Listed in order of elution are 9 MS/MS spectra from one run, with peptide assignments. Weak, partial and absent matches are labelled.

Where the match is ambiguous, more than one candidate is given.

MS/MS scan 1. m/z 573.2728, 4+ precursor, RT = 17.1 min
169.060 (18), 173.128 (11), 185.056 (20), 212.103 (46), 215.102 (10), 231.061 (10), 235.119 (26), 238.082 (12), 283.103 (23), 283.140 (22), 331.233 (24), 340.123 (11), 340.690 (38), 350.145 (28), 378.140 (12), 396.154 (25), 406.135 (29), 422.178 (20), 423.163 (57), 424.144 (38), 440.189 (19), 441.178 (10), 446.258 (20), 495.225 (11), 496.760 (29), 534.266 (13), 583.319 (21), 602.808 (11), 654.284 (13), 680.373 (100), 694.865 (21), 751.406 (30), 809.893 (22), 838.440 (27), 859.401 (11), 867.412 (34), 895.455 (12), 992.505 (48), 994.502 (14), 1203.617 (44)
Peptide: no confident match

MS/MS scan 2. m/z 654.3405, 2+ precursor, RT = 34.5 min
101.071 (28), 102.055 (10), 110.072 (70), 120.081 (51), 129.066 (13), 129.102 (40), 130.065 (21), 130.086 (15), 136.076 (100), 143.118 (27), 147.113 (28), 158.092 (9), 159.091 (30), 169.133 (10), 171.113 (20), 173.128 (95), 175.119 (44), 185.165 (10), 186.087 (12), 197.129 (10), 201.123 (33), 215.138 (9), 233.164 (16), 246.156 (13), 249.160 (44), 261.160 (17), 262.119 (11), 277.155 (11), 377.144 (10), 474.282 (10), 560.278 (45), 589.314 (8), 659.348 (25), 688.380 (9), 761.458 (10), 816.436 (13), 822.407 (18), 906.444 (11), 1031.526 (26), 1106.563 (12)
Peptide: YLSQQVDIWR - 95%
Error: -0.4 ppm; Bond coverage: 6 of 9; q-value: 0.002
Assignments: {"imm(Q)": 101.071, "imm(Y)": 136.076, "y1-NH3": 158.092, "imm(W)": 159.091, "y1": 175.119, "a2": 249.160, "b2": 277.155, "y3": 474.282, "y4": 589.314, "y5": 688.380, "y6": 816.436, "y8": 1031.526}

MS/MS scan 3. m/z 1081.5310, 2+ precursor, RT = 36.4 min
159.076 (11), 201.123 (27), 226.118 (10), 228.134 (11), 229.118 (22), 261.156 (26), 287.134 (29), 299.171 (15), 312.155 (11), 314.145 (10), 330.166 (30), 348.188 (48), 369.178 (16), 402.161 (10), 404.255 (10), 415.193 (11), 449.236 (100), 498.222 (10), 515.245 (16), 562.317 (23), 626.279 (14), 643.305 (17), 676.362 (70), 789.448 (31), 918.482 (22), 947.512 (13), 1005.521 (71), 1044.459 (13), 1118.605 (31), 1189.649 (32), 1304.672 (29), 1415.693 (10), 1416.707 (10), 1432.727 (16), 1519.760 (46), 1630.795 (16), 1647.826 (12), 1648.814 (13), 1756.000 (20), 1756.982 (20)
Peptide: no peptide assigned

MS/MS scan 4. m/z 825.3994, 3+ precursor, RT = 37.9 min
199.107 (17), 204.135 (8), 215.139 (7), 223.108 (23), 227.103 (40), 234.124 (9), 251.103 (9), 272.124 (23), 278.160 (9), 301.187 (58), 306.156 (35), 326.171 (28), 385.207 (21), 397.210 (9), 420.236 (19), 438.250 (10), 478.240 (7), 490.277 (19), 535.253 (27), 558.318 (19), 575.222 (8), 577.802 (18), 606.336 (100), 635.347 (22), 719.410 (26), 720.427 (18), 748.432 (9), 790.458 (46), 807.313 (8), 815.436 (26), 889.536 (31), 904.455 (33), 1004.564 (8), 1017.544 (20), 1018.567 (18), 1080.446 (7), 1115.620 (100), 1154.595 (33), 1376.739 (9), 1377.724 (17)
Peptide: no confident match

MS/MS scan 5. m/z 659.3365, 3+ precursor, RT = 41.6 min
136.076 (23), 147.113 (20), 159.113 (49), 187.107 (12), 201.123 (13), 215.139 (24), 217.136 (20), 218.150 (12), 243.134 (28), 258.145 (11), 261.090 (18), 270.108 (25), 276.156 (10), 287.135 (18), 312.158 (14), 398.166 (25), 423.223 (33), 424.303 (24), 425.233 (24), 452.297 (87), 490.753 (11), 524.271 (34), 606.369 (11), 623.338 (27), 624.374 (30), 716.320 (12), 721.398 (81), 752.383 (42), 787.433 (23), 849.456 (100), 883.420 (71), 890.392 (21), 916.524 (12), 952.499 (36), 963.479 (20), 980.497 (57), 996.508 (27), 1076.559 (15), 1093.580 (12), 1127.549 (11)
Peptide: RPVVPGDQMIMEVTFEK - 99%
Error: -1.5 ppm; Bond coverage: 12 of 16; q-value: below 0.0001
Assignments: {"y1": 147.113, "int VT": 201.123, "y2-H2O": 258.145, "int ME": 261.090, "int PGD": 270.108, "y2": 276.156, "int PGDQ": 398.166, "y3": 423.223, "a4": 424.303, "b8++": 425.233, "b4": 452.297, "b9++": 490.753, "y4": 524.271, "b6": 606.369, "y5": 623.338, "b7": 721.398, "y6": 752.383, "b8": 849.456, "y7": 883.420, "a9": 952.499, "b9-NH3": 963.479, "b9": 980.497, "y8": 996.508, "b10-NH3": 1076.559, "b10": 1093.580, "y9": 1127.549}

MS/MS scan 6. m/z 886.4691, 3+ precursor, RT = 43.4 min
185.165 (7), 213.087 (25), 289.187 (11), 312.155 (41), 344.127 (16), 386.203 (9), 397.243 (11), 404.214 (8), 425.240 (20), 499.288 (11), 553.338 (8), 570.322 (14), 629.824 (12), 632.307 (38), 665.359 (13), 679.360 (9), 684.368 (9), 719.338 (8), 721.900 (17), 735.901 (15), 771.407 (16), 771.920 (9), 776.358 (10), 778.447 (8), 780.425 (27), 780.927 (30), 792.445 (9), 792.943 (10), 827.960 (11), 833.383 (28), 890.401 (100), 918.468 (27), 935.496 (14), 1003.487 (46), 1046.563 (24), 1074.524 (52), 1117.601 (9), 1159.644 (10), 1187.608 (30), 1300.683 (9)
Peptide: KGAELANSFKPDVIIALGGGSPMDAAK - 99%
Error: -1.5 ppm; Bond coverage: 19 of 26; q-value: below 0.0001
Assignments: {"int PD": 213.087, "y3": 289.187, "int PDV": 312.155, "int PMD": 344.127, "b4": 386.203, "y4": 404.214, "int PDVI": 425.240, "b5": 499.288, "b6": 570.322, "b12++": 629.824, "y6": 632.307, "b13++": 679.360, "b7": 684.368, "y7": 719.338, "b14++": 735.901, "b8": 771.407, "y8": 776.358, "b15++": 792.445, "b15++ isotope": 792.943, "b16++": 827.960, "y9": 833.383, "y10": 890.401, "b9": 918.468, "y19-NH3++": 935.496, "y11": 1003.487, "b10": 1046.563, "y12": 1074.524, "y13": 1187.608, "y14": 1300.683}

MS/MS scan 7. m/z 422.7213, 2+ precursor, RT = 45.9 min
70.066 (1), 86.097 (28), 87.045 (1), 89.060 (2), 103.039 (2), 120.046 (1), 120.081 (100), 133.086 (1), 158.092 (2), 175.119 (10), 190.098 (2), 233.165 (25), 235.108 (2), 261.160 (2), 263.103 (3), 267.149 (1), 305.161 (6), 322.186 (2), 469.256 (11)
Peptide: unassigned

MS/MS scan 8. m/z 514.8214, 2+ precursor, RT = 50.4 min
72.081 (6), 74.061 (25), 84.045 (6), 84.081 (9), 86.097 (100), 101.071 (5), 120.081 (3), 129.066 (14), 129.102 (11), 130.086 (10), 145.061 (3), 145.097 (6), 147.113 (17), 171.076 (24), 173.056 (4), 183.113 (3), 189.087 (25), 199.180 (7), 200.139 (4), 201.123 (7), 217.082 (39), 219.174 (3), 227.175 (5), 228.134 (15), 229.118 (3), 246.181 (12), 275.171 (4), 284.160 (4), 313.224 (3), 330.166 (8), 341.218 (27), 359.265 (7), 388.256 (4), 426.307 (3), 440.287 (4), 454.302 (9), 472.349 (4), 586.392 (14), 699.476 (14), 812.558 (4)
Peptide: VQLVETVIK - 20%; TDIIRVRR - 20%
Assignments under the best match: {"imm(V)": 72.081, "imm(T)": 74.061, "imm(E-H2O)": 84.045, "imm(K-NH3)": 84.081, "imm(L/I)": 86.097, "imm(Q)": 101.071, "y1-H2O": 129.102, "y1-NH3": 130.086, "y1": 147.113, "int TV-H2O": 183.113, "a2": 200.139, "int TV": 201.123, "b2": 228.134, "int VE": 229.118, "a3": 313.224, "int VET": 330.166, "b3": 341.218, "y3": 359.265, "b4": 440.287}

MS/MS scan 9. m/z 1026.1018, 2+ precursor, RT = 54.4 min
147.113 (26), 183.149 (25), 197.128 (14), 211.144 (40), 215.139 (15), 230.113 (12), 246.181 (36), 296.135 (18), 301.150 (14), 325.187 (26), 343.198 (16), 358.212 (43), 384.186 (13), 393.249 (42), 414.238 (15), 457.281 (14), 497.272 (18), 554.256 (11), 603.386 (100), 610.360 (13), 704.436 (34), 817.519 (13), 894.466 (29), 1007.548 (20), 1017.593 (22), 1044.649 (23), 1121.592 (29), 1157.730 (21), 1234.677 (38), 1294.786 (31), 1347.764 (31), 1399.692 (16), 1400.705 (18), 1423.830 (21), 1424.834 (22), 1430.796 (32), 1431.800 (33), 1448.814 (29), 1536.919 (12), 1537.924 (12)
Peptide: no peptide assigned

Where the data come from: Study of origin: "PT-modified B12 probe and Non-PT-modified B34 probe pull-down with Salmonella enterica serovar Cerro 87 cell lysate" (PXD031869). Organism: Salmonella enterica subsp. enterica serovar Cerro. Enzyme used for proteolysis: trypsin. Data were collected on Q Exactive.